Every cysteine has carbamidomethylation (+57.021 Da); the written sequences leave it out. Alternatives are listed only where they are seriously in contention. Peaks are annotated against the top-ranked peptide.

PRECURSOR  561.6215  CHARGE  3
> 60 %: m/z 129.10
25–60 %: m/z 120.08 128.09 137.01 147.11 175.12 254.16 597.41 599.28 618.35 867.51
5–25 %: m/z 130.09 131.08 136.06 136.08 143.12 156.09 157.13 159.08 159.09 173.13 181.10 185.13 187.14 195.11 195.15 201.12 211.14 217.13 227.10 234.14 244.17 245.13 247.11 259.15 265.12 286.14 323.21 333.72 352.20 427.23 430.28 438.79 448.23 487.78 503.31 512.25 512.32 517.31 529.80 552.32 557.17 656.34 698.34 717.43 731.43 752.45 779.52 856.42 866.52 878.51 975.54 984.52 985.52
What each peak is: none
ID: unassigned

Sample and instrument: Species listed for the study: Macaca mulatta and Rattus norvegicus. Sample conditions: material: dorsolateral prefrontal cortex; time: 15.5 years of age; age group: young; extract: heat-stable fraction, total lysate (unenriched). Proteolysis was carried out with trypsin. For these measurements the instrument was Q Exactive.